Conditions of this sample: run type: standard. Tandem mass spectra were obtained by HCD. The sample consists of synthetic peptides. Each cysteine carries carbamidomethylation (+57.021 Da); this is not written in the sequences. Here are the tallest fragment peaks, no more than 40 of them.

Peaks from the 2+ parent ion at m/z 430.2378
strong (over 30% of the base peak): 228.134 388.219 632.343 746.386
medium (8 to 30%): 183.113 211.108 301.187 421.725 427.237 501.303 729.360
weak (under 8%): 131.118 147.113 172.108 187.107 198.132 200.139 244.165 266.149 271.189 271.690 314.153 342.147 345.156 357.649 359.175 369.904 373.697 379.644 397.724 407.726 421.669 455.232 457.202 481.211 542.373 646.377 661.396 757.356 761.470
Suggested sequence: INMISGPK
Estimated confidence: 99%
Alternative assignments: none
Molecular formula: C37H66N10O11S | Monoisotopic mass: 858.4633 Da | Mass error: -2.6 ppm | Matched intensity: 81% | Bond coverage: 7 of 7 | Measured neutral mass: 858.461 Da | Residues the ladder does not order: none
Peak identities:
mz,ion
746.386,y7
632.343,y6
228.134,b2
388.219,y4
501.303,y5
729.360,y7-NH3
211.108,b2-NH3
421.725,parent-NH3²⁺
301.187,y3
359.175,b3
200.139,a2
244.165,y2
342.147,b3-NH3
147.113,y1
373.697,y7²⁺
455.232,b4-NH3